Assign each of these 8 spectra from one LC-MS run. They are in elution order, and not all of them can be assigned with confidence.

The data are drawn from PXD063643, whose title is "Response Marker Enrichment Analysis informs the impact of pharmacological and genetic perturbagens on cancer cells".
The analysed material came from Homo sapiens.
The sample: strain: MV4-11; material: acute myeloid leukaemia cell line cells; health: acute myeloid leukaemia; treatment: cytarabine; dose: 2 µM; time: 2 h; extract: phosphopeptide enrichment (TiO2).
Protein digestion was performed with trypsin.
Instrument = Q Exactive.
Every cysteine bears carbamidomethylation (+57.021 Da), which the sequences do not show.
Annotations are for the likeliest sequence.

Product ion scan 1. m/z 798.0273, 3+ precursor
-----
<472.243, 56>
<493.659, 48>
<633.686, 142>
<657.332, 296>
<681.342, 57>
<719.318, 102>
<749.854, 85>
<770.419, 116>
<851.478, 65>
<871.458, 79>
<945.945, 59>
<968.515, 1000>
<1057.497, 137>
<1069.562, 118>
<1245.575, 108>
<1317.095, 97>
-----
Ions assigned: [(472.243, "y4+"), (657.332, "y6+"), (719.318, "b7-NH3+"), (770.419, "y7+"), (871.458, "y8+"), (968.515, "y9+"), (1069.562, "y10+")]
Peptide matches:
#1 SSPVNNHHS[Phospho]PGQTPTLGQPEAR as its M+1 isotope, 0.35
#2 SS[Phospho]PVNNHHSPGQTPTLGQPEAR as its M+1 isotope, 0.25
#3 S[Phospho]SPVNNHHSPGQTPTLGQPEAR as its M+1 isotope, 0.10
#4 SSPVNN[Deamidated]HHSPGQT[Phospho]PTLGQPEAR, 0.05
Precursor neutral mass: 2391.060 Da (M+1 peak)

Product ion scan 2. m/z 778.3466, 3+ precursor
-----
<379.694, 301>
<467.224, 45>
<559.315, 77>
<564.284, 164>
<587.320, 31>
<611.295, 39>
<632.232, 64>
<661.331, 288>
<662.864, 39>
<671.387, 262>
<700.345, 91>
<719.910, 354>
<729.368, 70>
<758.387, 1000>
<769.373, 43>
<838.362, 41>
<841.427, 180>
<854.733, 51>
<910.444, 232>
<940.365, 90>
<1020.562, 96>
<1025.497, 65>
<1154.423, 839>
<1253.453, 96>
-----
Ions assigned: [(379.694, "y6++"), (467.224, "y3+"), (564.284, "y4+"), (661.331, "y5+"), (758.387, "y6+"), (838.362, "b8+"), (841.427, "y7-H3PO4+")]
Peptide matches:
#1 YLSMSQGAVANANST[Phospho]PPPYER, 0.75
#2 YLSMSQGAVANANS[Phospho]TPPPYER, 0.10
Precursor neutral mass: 2332.018 Da

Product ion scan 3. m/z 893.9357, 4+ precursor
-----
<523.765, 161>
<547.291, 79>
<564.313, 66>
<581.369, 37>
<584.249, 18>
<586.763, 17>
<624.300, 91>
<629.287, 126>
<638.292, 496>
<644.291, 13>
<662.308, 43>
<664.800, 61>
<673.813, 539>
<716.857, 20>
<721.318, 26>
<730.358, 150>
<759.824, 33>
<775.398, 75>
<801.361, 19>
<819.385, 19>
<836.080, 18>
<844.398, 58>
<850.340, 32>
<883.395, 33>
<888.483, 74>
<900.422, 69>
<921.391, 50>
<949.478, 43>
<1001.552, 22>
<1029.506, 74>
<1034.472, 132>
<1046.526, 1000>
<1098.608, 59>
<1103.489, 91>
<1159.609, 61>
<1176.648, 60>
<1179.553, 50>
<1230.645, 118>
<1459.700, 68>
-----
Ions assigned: [(547.291, "y5+"), (624.300, "y11-H2O++"), (644.291, "y6-H2O+"), (662.308, "y6+"), (775.398, "y7+"), (888.483, "y8+"), (1001.552, "y9+"), (1098.608, "y10+")]
Peptide matches:
#1 LHHSLSFSGFPSGHHQPPGGLES[Phospho]PLLLDSPTSR as its M+1 isotope, 0.40
#2 LHHS[Phospho]LSFSGFPSGHHQPPGGLESPLLLDSPTSR as its M+1 isotope, 0.05
Precursor neutral mass: 3571.714 Da (M+1 peak)

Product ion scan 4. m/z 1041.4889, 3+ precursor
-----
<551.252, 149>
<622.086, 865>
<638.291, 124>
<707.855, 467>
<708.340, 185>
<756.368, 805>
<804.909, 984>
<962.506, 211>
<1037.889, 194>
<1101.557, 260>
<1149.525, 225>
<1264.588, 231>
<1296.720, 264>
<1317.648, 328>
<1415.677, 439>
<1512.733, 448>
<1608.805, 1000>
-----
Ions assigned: [(707.855, "y14++"), (708.340, "b13-H3PO4++"), (804.909, "y16++"), (962.506, "y10+"), (1317.648, "y13+"), (1415.677, "b13-H3PO4+"), (1512.733, "b14-H3PO4+"), (1608.805, "y16+")]
Peptide matches:
#1 SAFS[Phospho]PYQTPVAHFPPPPEEPTATAAFGAR as its M+1 isotope, 0.25
#2 SAFSPYQT[Phospho]PVAHFPPPPEEPTATAAFGAR as its M+1 isotope, 0.20
#3 S[Phospho]AFSPYQTPVAHFPPPPEEPTATAAFGAR as its M+1 isotope, 0.15
Precursor neutral mass: 3121.445 Da (M+1 peak)

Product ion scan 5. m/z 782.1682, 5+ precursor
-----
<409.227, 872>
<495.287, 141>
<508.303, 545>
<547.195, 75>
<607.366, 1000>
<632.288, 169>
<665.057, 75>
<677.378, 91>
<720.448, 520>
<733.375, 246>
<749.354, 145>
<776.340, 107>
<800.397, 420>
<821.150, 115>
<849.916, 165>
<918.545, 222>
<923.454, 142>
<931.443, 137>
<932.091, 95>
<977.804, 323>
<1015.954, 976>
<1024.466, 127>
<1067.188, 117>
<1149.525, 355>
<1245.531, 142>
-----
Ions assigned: [(409.227, "y3+"), (495.287, "b5-H3PO4+"), (508.303, "y4+"), (607.366, "y5+"), (720.448, "y6+"), (733.375, "y13-H2O++"), (918.545, "y8+")]
Peptide matches:
#1 GLQLT[Phospho]PGIGGMQQHFFDDEDRTVPST[Phospho]PTLVVPHR as its M+1 isotope, 0.25
#2 GLQLT[Phospho]PGIGGMQQHFFDDEDRTVPS[Phospho]TPTLVVPHR as its M+1 isotope, 0.10
#3 GLQLT[Phospho]PGIGGMQQHFFDDEDRT[Phospho]VPSTPTLVVPHR as its M+1 isotope, 0.10
#4 GLQLTPGIGGMQQHFFDDEDRT[Phospho]VPST[Phospho]PTLVVPHR as its M+1 isotope, 0.10
Precursor neutral mass: 3905.805 Da (M+1 peak)

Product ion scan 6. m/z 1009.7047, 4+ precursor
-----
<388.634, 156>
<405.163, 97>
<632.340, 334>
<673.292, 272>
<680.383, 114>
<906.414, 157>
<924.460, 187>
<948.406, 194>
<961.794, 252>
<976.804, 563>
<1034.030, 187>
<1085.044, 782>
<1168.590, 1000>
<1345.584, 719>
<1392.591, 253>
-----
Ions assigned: none made
Peptide matches: none found
Precursor neutral mass: 4034.790 Da

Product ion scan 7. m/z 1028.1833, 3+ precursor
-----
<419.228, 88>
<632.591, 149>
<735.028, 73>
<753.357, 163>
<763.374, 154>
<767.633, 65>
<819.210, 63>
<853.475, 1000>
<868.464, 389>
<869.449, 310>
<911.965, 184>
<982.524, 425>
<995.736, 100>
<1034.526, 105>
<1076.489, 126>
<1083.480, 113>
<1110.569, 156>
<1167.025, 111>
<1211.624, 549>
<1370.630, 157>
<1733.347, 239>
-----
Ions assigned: [(419.228, "b4+"), (853.475, "y7+"), (982.524, "y8+"), (1110.569, "y9+"), (1211.624, "y10+")]
Peptide matches:
#1 ATFVVGNSSLLDTSS[Phospho]VLVTQEPEIELPR as its M+1 isotope, 0.15
#2 ATFVVGNSS[Phospho]LLDTSSVLVTQEPEIELPR as its M+1 isotope, 0.15
#3 ATFVVGNS[Phospho]SLLDTSSVLVTQEPEIELPR as its M+1 isotope, 0.15
#4 ATFVVGNSSLLDTS[Phospho]SVLVTQEPEIELPR as its M+1 isotope, 0.10
Precursor neutral mass: 3081.528 Da (M+1 peak)

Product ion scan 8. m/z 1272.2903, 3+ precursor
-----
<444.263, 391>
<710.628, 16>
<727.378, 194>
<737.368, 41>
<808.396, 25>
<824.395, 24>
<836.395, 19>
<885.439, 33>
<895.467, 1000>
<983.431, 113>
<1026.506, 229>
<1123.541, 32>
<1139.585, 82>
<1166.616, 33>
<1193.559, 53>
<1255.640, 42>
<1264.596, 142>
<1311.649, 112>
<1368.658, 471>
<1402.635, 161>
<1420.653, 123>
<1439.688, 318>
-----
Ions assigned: [(444.263, "y4+"), (727.378, "y7+"), (885.439, "b9-H3PO4+"), (895.467, "y9+"), (983.431, "b9+"), (1026.506, "y10+"), (1139.585, "y11+"), (1166.616, "b12-H3PO4+"), (1193.559, "b11+"), (1264.596, "b12+"), (1311.649, "y13+"), (1368.658, "y14+"), (1420.653, "b14-H2O+"), (1439.688, "y15+")]
Peptide matches:
#1 APPLPDS[Phospho]PQPLASSPGPW[Oxidation]GLEALAGGDLMPAPADPTAR as its M+1 isotope, 0.55
#2 APPLPDS[Phospho]PQPLASSP[Oxidation]GPWGLEALAGGDLMPAPADPTAR as its M+1 isotope, 0.30
Precursor neutral mass: 3813.849 Da (M+1 peak)